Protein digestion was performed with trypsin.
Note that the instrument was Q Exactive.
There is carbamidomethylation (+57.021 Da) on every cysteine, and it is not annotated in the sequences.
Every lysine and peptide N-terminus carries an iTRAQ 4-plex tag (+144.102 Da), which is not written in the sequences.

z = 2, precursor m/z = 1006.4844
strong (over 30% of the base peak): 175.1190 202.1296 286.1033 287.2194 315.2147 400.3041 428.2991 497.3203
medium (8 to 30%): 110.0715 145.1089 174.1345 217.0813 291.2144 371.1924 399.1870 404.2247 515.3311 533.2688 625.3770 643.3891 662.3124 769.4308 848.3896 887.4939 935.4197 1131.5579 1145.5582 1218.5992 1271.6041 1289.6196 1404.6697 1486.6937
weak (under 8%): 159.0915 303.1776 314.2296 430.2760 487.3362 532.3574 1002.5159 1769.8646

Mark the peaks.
{"b(2)": 315.2147, "b(3)": 428.2991, "a(2)": 287.2194, "b(1)": 202.1296, "y(1)": 175.1190, "a(3)": 400.3041, "b(4)-H2O": 497.3203, "y(9)": 1145.5582, "b(7)-H3PO4": 769.4308, "y(3)": 404.2247, "y(7)": 935.4197, "y(11)-H3PO4": 1271.6041, "y(13)-H3PO4": 1486.6937, "y(6)": 848.3896, "y(4)": 533.2688, "b(4)": 515.3311, "b(5)": 643.3891, "y(5)": 662.3124, "intact tag": 145.1089, "a(1)": 174.1345, "b(5)-H2O": 625.3770, "y(2)": 303.1776, "immonium W": 159.0915, "a(4)": 487.3362}

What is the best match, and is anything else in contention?
GLLSQGS[Phospho]PLSWEETQR [99%]

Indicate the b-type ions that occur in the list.
b1, b2, b3, b4 and b5.